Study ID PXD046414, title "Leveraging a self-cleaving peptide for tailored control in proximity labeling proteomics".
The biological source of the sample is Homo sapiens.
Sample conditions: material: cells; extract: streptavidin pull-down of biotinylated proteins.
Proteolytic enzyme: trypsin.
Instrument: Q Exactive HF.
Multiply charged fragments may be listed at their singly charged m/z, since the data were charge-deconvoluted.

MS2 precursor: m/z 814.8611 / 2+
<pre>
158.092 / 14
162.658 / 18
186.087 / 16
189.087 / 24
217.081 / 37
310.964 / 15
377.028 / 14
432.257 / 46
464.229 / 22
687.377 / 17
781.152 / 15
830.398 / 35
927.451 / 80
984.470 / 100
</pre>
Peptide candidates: {"SEANDQGPPGEDGVTR": "fairly confident"}
Mods: none; Formula: C64H101N21O29; Backbone bonds with an ion: 5 of 15; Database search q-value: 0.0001; Source protein: Thioredoxin-related transmembrane protein 4 (TMX4, Q9H1E5); Protein's organism: Homo sapiens; Precursor neutral mass: 1627.708 Da
Annotation:
y1-NH3	158.092
int(AN)	186.087
a2	189.087
b2	217.081
y4	432.257
y9++	464.229
y8	830.398
y9	927.451
y10	984.470